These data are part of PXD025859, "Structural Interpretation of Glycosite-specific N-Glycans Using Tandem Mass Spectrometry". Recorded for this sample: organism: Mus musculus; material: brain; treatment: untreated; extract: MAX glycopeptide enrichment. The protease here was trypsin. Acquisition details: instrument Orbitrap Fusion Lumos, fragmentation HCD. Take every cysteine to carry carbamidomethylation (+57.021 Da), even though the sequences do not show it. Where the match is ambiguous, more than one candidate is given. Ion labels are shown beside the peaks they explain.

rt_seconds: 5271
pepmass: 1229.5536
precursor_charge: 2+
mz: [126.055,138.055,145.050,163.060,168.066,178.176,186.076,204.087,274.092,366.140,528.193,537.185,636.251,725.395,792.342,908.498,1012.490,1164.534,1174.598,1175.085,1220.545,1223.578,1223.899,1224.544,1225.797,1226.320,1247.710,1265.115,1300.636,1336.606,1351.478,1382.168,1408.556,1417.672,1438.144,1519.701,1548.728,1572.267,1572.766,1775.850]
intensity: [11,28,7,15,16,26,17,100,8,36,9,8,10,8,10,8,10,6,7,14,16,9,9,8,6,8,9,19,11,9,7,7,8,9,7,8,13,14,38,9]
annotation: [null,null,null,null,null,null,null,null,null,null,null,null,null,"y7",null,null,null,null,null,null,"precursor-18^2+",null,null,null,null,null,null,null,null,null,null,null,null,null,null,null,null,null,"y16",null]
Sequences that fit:
#1 METYCNSGSTDTSSVINAVTHAL	possible
Neutral mass: 2457.093 Da